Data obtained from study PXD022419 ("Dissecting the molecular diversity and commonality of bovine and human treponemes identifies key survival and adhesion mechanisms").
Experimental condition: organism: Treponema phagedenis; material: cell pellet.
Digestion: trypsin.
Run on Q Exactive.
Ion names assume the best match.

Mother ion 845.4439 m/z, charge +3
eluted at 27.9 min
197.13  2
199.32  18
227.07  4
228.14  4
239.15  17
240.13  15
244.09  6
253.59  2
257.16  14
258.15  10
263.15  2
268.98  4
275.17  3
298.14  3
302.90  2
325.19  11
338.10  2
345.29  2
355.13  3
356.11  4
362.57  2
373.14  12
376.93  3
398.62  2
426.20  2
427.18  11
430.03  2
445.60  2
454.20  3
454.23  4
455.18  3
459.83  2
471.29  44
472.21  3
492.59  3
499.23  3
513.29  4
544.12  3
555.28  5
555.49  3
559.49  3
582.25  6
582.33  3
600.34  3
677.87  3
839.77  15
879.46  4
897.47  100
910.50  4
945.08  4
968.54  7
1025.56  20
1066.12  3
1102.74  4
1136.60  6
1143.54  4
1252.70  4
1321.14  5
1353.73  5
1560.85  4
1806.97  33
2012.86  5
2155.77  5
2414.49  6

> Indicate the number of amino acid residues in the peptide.
The peptide is 22 residues long.

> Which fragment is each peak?
mz,ion
275.17,y2 +QK
471.29,y4 +PV
600.34,y5 +E
897.47,y8 +PAE
1025.56,y9 +K
513.29,y9(2+)
1252.70,y11 +VQ
1353.73,y12 +T
1806.97,y16
244.09,b2 +QD
373.14,b3 +E
472.21,b4 +V
257.16,y2-H2O
258.15,y2-NH3
582.33,y5-H2O
879.46,y8-H2O
1136.60,y10-NH3
227.07,b2-NH3
355.13,b3-H2O
356.11,b3-NH3
454.20,b4-H2O
455.18,b4-NH3
582.25,b5-H2O
454.23,b8-NH3(2+)
839.77,p-NH3(3+)
197.13,int. PV
228.14,int. VQ
298.14,int. PAE
325.19,int. PVQ
427.18,int. PAEE
555.28,int. PVQET

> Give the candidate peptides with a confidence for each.
- QDEVQKPVQETVQKPAEEPVQK, 99%

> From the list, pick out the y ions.
y2, y4, y5, y8, y9, y11, y12 and y16.

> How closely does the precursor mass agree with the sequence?
Expected m/z 845.4414; deviation +2.9 ppm.

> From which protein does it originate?
Hsp70 family protein (FUT82_10925, A0A0B7GT10, Treponema phagedenis), residues 261 to 282.

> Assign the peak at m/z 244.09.
The peak at m/z 244.09 belongs to b2, i.e. the first 2 residues (QD), charge 1+.